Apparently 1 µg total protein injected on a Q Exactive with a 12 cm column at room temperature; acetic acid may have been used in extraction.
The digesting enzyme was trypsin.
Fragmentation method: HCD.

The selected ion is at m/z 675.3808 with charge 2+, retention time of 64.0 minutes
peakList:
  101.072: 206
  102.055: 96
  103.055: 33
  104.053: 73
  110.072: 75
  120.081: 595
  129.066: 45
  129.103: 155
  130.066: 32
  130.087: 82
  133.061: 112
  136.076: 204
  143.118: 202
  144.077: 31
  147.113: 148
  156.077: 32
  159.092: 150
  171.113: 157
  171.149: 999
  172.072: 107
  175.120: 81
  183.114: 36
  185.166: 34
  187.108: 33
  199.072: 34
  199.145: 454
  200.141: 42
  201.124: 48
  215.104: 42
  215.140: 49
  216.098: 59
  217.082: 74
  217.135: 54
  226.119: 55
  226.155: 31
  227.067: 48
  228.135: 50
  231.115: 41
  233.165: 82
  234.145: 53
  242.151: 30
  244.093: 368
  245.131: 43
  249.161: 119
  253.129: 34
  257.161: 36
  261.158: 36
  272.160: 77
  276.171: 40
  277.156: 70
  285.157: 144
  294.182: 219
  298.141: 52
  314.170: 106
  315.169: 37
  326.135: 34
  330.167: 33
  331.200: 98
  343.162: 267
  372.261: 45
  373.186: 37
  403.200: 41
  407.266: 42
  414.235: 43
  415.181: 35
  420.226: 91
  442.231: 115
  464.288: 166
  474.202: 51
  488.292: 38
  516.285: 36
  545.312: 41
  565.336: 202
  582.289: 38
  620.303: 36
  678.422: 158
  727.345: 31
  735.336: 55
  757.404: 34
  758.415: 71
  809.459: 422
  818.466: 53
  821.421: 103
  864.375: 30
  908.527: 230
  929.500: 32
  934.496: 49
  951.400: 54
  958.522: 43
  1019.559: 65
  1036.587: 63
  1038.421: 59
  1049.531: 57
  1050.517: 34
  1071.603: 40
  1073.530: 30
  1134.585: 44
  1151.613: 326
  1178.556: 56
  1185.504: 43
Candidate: VVDQVMLTGLFK (prob. 0.99)
Modifications: none; Molecular formula: C62H104N14O17S; Monoisotopic mass: 1348.7425 Da; Mass error: +3.4 ppm; Intensity explained: 68%; Bond coverage: 10 of 11; Measured neutral mass: 1348.747 Da
What each peak is: 147.113 y1 | 294.182 y2 | 407.266 y3 | 464.288 y4 | 565.336 y5 | 678.422 y6 | 809.459 y7 | 908.527 y8 | 1036.587 y9 | 1151.613 y10 | 199.145 b2 | 314.170 b3 | 442.231 b4 | 129.103 y1-H2O | 130.087 y1-NH3 | 276.171 y2-H2O | 277.156 y2-NH3 | 331.200 y6-NH3^2 | 1019.559 y9-NH3 | 1134.585 y10-NH3 | 171.149 a2 | 414.235 a4 | 143.118 internal-GL-CO | 171.113 internal-GL | 187.108 internal-VD-CO | 200.141 internal-QV-CO | 215.104 internal-VD | 215.140 internal-LT | 216.098 internal-DQ-CO | 217.135 internal-ML-CO | 228.135 internal-QV | 231.115 internal-VM | 233.165 internal-LF-CO | 244.093 internal-DQ | 245.131 internal-ML | 261.158 internal-LF | 272.160 internal-LTG | 343.162 internal-VDQ | 403.200 internal-MLTG | 474.202 internal-DQVM | 101.072 imm(Q) | 104.053 imm(M) | 120.081 imm(F)